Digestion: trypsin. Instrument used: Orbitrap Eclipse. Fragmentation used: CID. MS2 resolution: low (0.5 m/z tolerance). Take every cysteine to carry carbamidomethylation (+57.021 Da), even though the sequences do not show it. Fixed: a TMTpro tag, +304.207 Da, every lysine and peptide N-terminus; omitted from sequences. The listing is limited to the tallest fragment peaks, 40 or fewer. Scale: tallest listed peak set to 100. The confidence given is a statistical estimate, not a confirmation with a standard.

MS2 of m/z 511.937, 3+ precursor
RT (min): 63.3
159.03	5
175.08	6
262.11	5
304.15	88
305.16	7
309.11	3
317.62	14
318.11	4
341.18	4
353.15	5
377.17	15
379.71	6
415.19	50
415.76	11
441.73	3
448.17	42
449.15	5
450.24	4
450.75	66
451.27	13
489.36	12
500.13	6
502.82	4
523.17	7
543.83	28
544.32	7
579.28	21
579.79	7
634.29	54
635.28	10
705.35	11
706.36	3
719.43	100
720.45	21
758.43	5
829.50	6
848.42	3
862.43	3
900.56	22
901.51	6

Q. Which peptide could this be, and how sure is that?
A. IAPGDAAWADSR
ID confidence: confident

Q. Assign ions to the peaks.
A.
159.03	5 [W immonium]
175.08	6 [y1]
262.11	5 [y2]
304.15	88 [unassigned]
305.16	7 [unassigned]
309.11	3 [unassigned]
317.62	14 [y5²⁺]
318.11	4 [unassigned]
341.18	4 [unassigned]
353.15	5 [y6²⁺]
377.17	15 [y3]
379.71	6 [unassigned]
415.19	50 [b6²⁺]
415.76	11 [unassigned]
441.73	3 [b7-H2O²⁺]
448.17	42 [y4]
449.15	5 [y4+i]
450.24	4 [unassigned]
450.75	66 [b7²⁺]
451.27	13 [unassigned]
489.36	12 [b2]
500.13	6 [unassigned]
502.82	4 [unassigned]
523.17	7 [y10²⁺]
543.83	28 [b8²⁺]
544.32	7 [unassigned]
579.28	21 [b9²⁺]
579.79	7 [unassigned]
634.29	54 [y5]
635.28	10 [y5+i]
705.35	11 [y6]
706.36	3 [y6+i]
719.43	100 [unassigned]
720.45	21 [unassigned]
758.43	5 [b5]
829.50	6 [b6]
848.42	3 [unassigned]
862.43	3 [unassigned]
900.56	22 [b7]
901.51	6 [b7+i]

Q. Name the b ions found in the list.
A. b2, b5, b6, b7, b8 and b9.

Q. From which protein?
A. Putative large secreted protein (KY5_1825, A0A291Q5T2), residues 445 to 456.

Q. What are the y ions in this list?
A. y1, y2, y3, y4, y5, y6 and y10.